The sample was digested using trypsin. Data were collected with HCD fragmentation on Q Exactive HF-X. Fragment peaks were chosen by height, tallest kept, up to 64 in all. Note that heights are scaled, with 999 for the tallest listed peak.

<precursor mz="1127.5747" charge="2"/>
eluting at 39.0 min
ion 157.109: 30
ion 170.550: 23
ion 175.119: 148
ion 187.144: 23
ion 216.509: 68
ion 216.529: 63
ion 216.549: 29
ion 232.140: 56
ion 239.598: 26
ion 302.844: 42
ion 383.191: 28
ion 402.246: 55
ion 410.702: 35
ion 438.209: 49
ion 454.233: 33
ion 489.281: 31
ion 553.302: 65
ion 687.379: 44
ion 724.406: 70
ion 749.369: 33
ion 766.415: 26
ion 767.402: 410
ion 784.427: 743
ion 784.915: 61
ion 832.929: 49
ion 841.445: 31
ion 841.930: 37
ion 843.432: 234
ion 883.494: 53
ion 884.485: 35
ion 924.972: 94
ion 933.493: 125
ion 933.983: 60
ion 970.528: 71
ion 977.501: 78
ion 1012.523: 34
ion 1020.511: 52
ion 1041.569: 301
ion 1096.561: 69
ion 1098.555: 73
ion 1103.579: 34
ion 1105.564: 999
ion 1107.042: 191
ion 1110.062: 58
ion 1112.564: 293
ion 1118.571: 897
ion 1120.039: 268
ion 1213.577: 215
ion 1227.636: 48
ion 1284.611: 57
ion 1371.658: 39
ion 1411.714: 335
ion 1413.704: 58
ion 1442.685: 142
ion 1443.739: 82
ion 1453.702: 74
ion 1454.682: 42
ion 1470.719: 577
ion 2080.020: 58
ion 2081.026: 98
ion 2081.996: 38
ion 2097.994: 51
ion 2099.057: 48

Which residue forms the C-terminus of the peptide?
R (arginine).

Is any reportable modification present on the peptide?
No, there is none to report.

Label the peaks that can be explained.
| m/z | ion |
|---|---|
| 175.119 | y1 +R |
| 232.140 | y2 +G |
| 402.246 | y4 +AV |
| 489.281 | y5 +S |
| 687.379 | y7 +PT |
| 784.427 | y8 +P |
| 883.494 | y9 +V |
| 970.528 | y10 +S |
| 1041.569 | y11 +A |
| 1227.636 | y13 +GE |
| 1411.714 | y15 +PS |
| 841.445 | y17^2 +NR |
| 933.493 | y19^2 +PS |
| 1020.511 | y21^2 +SS |
| 843.432 | b8 |
| 1213.577 | b12 |
| 1284.611 | b13 +A |
| 1371.658 | b14 +S |
| 1470.719 | b15 +V |
| 832.929 | b17^2 +PP |
| 2080.020 | b22 |
| 157.109 | y1-18 |
| 766.415 | y8-18 |
| 767.402 | y8-17 |
| 924.972 | y19-17^2 |
| 1453.702 | b15-17 |
| 187.144 | a2 |
| 1118.571 | prec-18^2 |
| 383.191 | internal PPTS |
| 454.233 | internal PPTSA |
| 553.302 | internal PPTSAV |
| 2081.026 | b22 M+1 |

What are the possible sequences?
1. TLSSPSNRPSGEASVPPTSAVGR (confident, 99%)

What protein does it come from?
Isoform 2 of Ataxin-2-like protein (Atxn2l, Q7TQH0-2), residues 419 to 441 (shared; other genes: 1).

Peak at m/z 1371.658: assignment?
That peak, m/z 1371.658, is b14: the first 14 residues (TLSSPSNRPSGEAS), charge 1+.

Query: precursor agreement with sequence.
The calculated value is m/z 1127.5747, and the resulting error is 0.0 ppm.

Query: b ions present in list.
b8, b12, b13, b14, b15, b17 and b22.